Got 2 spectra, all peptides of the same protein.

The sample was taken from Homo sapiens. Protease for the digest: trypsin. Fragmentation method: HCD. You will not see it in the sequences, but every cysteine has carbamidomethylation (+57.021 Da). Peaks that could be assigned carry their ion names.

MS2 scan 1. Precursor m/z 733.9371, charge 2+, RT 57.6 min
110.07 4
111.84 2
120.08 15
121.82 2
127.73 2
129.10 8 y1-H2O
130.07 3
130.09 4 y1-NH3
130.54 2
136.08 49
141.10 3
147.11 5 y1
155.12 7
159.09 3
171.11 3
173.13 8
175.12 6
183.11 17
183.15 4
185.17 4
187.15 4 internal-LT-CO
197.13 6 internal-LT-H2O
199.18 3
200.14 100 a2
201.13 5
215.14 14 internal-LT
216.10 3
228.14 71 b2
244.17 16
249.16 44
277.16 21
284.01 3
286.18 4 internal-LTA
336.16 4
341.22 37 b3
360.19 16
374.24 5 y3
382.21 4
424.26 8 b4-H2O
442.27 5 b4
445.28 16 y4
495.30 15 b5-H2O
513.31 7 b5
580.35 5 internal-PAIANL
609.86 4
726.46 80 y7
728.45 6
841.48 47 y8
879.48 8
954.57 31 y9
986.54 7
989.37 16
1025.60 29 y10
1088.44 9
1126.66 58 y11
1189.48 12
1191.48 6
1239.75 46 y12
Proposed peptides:
1) NILTAIDPAIANLK (0.99)

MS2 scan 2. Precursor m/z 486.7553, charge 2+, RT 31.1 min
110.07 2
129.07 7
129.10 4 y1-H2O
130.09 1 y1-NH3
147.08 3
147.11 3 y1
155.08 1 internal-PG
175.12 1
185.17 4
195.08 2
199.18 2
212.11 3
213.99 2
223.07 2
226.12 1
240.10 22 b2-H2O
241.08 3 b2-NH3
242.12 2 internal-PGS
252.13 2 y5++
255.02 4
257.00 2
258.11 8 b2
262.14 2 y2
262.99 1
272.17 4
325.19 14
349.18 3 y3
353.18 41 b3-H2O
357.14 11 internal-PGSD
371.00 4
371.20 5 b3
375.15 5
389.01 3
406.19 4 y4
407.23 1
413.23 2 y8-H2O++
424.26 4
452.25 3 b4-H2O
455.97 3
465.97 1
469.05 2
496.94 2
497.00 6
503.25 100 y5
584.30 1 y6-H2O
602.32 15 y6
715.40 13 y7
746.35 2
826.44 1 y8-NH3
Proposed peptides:
1) EQLVPGSDK (0.99)

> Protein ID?
Protein eva-1 homolog C (EVA1C, P58658).

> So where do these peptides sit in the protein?
NILTAIDPAIANLK (263-276), EQLVPGSDK (359-367).

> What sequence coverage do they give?
The protein has 441 residues and they cover 23 of them (5%).